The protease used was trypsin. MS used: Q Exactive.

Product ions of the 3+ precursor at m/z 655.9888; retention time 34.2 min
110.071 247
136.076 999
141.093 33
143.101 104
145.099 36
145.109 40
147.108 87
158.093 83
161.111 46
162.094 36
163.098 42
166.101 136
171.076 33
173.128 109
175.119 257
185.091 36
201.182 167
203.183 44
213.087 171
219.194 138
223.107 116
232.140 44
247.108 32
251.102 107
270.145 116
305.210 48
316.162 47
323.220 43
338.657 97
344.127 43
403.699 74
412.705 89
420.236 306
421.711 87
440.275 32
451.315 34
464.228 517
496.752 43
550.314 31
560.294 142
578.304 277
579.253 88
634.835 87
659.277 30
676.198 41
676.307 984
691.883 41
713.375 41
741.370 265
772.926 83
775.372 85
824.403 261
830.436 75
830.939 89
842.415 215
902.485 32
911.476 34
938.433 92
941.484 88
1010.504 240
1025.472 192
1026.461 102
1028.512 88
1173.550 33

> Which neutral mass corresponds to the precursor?
1964.945 Da, obtained as 3 × (m/z − 1.00728).

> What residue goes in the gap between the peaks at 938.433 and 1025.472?
The residue matching the gap of 87.039 is serine (S), residue mass 87.032.

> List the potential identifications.
[+304.2054]-DGTYTVSYLPDMSGR
Match confidence: 0.98

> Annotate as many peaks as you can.
136.076 Imm-Y
158.093 y1-NH3
175.119 y1
185.091 int PD-CO
213.087 int PD
223.107 int SY-CO
232.140 y2
251.102 int SY
305.210 tag ion
344.127 int PDM
420.236 b1
550.314 a3
560.294 b3-H2O
578.304 b3
713.375 a4
741.370 b4
775.372 y7
824.403 b5-H2O
842.415 b5
938.433 y8
941.484 b6
1010.504 b7-H2O
1025.472 y9
1028.512 b7

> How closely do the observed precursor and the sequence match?
Error -0.5 ppm vs. calculated m/z 655.9892.

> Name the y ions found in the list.
y1, y2, y7, y8 and y9.

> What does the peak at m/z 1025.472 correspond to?
Peak at m/z 1025.472, assigned y9: the last 9 residues (SYLPDMSGR), charge 1+.

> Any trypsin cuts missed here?
Zero missed sites.